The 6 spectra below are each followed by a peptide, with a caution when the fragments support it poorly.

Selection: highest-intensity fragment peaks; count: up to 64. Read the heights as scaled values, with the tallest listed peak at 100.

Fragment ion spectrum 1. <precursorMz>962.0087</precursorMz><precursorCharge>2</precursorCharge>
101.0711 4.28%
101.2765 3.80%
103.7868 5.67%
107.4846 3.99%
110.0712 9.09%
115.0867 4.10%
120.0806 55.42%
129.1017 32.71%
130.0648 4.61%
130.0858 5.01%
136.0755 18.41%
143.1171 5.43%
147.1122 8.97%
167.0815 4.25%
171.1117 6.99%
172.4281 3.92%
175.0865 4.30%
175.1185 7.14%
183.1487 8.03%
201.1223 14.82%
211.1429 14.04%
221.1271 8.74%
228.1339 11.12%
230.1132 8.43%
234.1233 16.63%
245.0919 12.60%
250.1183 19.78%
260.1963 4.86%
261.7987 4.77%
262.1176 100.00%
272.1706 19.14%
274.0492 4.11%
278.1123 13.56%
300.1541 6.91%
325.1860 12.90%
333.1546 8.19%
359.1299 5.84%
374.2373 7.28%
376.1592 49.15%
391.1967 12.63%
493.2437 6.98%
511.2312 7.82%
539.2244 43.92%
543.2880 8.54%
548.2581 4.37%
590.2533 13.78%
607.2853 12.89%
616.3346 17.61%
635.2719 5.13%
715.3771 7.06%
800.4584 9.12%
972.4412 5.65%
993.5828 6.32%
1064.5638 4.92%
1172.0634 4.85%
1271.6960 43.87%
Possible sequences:
1. NFNYLPINFALNQNIK 99%
Theoretical neutral mass: 1922.0050 Da; Matched intensity: 74%; Backbone bonds with an ion: 9 of 15; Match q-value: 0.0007
Labelled peaks: {"101.0711": "Q immonium", "120.0806": "F immonium", "129.1017": "y1-H2O", "130.0858": "y1-NH3", "136.0755": "Y immonium", "147.1122": "y1", "183.1487": "int LP-CO", "211.1429": "int LP", "228.1339": "int IN", "234.1233": "a2", "245.0919": "b2-NH3", "250.1183": "int NY-CO", "260.1963": "y2", "262.1176": "b2", "278.1123": "int NY", "325.1860": "int PIN", "333.1546": "int NFA", "359.1299": "b3-NH3", "374.2373": "y3", "376.1592": "b3", "391.1967": "int NYL", "511.2312": "a4", "539.2244": "b4", "543.2880": "int PINFA", "616.3346": "y5", "635.2719": "b5-NH3", "800.4584": "y7", "1271.6960": "y11"}

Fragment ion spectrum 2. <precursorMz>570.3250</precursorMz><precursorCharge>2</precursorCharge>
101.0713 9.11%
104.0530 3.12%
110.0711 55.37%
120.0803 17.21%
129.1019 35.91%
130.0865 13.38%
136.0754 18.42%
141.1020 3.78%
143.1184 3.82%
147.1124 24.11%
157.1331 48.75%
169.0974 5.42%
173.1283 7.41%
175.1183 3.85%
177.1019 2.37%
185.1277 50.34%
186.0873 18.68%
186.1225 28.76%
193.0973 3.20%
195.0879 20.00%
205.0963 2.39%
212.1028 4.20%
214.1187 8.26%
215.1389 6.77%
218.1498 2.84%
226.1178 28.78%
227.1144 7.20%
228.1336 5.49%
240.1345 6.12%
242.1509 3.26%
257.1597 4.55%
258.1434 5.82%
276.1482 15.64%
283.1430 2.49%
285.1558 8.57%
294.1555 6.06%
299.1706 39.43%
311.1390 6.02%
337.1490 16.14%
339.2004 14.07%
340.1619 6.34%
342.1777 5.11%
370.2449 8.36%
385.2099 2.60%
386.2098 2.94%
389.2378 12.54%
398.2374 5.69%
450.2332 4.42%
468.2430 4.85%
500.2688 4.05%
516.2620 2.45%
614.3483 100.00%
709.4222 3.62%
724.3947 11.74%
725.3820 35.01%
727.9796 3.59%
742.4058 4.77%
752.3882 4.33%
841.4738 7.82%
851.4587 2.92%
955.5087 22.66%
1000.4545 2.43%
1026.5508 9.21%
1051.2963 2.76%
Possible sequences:
1. IANVQPQLEK 99%
Theoretical neutral mass: 1138.6346 Da; Matched intensity: 69%; Backbone bonds with an ion: 7 of 9; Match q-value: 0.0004
Labelled peaks: {"101.0713": "Q immonium", "129.1019": "y1-H2O", "130.0865": "y1-NH3", "147.1124": "y1", "157.1331": "a2", "185.1277": "b2", "186.0873": "int AN", "186.1225": "int NV-CO", "214.1187": "int NV", "226.1178": "int QP", "228.1336": "int VQ", "242.1509": "int QL", "258.1434": "y2-H2O", "285.1558": "int ANV", "299.1706": "b3", "339.2004": "int PQL", "342.1777": "int NVQ", "370.2449": "a4", "389.2378": "y3", "398.2374": "b4", "468.2430": "int PQLE", "500.2688": "y4-NH3", "614.3483": "y5", "724.3947": "y6-H2O", "725.3820": "y6-NH3", "742.4058": "y6", "841.4738": "y7", "955.5087": "y8", "1026.5508": "y9"}

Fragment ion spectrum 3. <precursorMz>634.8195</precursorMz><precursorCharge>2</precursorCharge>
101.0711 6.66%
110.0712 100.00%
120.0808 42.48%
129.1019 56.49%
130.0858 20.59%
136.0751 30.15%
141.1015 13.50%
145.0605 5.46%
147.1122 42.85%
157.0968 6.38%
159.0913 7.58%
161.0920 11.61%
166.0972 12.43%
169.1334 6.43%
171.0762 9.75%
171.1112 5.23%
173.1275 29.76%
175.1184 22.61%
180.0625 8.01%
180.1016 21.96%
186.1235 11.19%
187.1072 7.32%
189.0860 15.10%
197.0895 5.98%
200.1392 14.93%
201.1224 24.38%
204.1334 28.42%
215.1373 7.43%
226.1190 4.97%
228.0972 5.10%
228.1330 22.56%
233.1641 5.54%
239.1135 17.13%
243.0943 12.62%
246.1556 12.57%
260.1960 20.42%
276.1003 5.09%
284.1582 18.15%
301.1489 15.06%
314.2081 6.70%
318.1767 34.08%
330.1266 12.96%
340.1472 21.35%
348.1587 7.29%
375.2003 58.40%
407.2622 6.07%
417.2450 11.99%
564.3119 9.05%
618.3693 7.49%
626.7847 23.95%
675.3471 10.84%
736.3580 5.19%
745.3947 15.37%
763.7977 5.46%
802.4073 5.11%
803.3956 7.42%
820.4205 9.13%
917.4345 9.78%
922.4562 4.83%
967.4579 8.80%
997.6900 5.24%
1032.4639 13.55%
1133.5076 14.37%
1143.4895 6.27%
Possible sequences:
1. TSLM[Oxidation]QQFVNGK 99%
Theoretical neutral mass: 1267.6231 Da; Matched intensity: 43%; Backbone bonds with an ion: 8 of 10; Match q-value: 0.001
Labelled peaks: {"101.0711": "Q immonium", "120.0808": "F immonium", "129.1019": "y1-H2O", "130.0858": "y1-NH3", "147.1122": "y1", "161.0920": "a2", "171.0762": "b2-H2O", "186.1235": "y2-H2O", "187.1072": "y2-NH3", "189.0860": "b2", "204.1334": "y2", "284.1582": "b3-H2O", "301.1489": "y3-NH3", "318.1767": "y3", "348.1587": "int SLM[Oxidation]", "375.2003": "int QFV", "417.2450": "y4", "564.3119": "y5", "675.3471": "y6-NH3", "803.3956": "y7-NH3", "820.4205": "y7", "967.4579": "y8"}

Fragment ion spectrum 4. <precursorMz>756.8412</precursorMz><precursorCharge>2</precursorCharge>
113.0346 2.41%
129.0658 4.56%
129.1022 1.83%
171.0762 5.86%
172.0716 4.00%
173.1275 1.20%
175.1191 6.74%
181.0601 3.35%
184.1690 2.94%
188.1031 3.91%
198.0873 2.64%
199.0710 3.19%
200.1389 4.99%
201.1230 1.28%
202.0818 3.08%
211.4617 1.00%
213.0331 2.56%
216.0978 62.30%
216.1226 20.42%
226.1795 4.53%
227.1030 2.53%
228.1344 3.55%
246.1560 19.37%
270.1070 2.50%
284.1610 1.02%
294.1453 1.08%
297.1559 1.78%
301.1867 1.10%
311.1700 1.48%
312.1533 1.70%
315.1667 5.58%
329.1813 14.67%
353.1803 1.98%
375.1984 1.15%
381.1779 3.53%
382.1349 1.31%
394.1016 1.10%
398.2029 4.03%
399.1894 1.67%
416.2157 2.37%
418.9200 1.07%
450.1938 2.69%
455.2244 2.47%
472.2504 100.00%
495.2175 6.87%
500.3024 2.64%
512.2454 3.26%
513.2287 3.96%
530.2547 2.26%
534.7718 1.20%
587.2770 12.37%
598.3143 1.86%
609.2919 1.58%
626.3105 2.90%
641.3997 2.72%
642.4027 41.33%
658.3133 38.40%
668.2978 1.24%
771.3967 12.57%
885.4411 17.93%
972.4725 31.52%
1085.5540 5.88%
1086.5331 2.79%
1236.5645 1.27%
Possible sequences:
1. QSLSQNSDEYWR 80%
2. QSLSNQSDEYWR 10%
Two adjacent residues could be the other way round.
Labelled peaks for the first candidate: {"175.1191": "y1", "188.1031": "a2", "198.0873": "b2-H2O", "199.0710": "b2-NH3", "216.0978": "b2", "301.1867": "a3", "311.1700": "b3-H2O", "312.1533": "b3-NH3", "329.1813": "b3", "398.2029": "b4-H2O", "399.1894": "b4-NH3", "416.2157": "b4", "658.3133": "b6"}

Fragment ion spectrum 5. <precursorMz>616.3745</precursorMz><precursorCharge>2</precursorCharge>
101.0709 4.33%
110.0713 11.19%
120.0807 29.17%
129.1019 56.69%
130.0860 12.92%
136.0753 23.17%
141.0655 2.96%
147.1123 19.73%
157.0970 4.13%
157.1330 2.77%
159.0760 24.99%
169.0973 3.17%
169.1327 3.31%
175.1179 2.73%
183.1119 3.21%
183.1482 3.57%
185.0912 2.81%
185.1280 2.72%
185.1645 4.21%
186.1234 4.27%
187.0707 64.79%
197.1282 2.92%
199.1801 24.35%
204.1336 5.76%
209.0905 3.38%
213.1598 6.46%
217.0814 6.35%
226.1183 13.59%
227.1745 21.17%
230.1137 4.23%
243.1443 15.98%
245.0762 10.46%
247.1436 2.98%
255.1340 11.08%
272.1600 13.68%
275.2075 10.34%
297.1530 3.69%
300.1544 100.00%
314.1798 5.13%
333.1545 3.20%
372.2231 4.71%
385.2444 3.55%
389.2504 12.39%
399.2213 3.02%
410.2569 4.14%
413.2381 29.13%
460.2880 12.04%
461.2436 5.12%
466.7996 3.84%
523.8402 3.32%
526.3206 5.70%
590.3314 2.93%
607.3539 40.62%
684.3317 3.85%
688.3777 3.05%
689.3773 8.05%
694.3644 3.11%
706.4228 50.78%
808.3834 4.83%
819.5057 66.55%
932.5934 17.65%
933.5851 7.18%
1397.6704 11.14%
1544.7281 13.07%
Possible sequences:
1. DALLLVFANKK 99%
Theoretical neutral mass: 1230.7336 Da; Matched intensity: 77%; Backbone bonds with an ion: 9 of 10; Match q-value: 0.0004
Labelled peaks: {"120.0807": "F immonium", "129.1019": "y1-H2O", "130.0860": "y1-NH3", "147.1123": "y1", "157.1330": "int AL-CO", "159.0760": "a2", "185.1280": "int AL", "185.1645": "int LV-CO", "187.0707": "b2", "199.1801": "int LL-CO", "213.1598": "int LV", "227.1745": "int LL", "243.1443": "int NK", "247.1436": "int VF", "272.1600": "a3", "275.2075": "y2", "300.1544": "b3", "314.1798": "int ANK", "333.1545": "int FAN", "372.2231": "y3-NH3", "385.2444": "a4", "389.2504": "y3", "410.2569": "y7²⁺", "413.2381": "b4", "460.2880": "y4", "466.7996": "y8²⁺", "526.3206": "b5", "590.3314": "y5-NH3", "607.3539": "y5", "706.4228": "y6", "819.5057": "y7", "932.5934": "y8"}

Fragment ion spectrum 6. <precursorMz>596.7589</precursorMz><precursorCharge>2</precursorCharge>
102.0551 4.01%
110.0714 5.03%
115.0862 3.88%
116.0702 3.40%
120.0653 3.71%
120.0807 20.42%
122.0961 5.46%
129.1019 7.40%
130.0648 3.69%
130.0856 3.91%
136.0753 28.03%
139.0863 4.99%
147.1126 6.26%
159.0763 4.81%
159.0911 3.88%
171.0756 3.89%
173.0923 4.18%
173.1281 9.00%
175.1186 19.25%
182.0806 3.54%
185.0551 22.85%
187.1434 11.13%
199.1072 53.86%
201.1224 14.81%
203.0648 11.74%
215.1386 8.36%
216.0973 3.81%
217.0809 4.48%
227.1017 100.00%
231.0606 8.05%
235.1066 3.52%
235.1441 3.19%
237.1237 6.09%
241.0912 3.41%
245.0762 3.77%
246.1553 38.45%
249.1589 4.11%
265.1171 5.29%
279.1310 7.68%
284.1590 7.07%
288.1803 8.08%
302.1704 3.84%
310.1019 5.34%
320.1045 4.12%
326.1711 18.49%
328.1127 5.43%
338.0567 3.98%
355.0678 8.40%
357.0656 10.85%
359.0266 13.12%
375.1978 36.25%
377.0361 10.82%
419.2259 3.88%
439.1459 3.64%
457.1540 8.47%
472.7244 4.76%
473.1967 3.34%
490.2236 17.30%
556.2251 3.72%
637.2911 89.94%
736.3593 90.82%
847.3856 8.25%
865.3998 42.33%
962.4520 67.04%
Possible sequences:
1. DDPEVFDEAR 99%
Theoretical neutral mass: 1191.5044 Da; Matched intensity: 71%; Backbone bonds with an ion: 8 of 9; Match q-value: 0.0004
Labelled peaks: {"102.0551": "E immonium", "120.0807": "F immonium", "175.1186": "y1", "199.1072": "int PE-CO", "203.0648": "a2", "217.0809": "int DE-CO", "227.1017": "int PE", "231.0606": "b2", "245.0762": "int DE", "246.1553": "y2", "310.1019": "b3-H2O", "326.1711": "int PEV", "328.1127": "b3", "375.1978": "y3", "439.1459": "b4-H2O", "457.1540": "b4", "472.7244": "y8-H2O²⁺", "473.1967": "y4-NH3", "490.2236": "y4", "556.2251": "b5", "637.2911": "y5", "736.3593": "y6", "847.3856": "y7-H2O", "865.3998": "y7", "962.4520": "y8"}

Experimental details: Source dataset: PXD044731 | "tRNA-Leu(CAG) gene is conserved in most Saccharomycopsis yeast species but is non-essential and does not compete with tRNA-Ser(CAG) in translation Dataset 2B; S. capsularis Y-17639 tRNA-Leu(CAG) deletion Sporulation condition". Taxon: Saccharomycopsis capsularis. Peptides were produced with trypsin as the protease. Analysis was carried out on Q Exactive. The peak lists were processed by MaxQuant, which moves fragments of known charge to their 1+ m/z.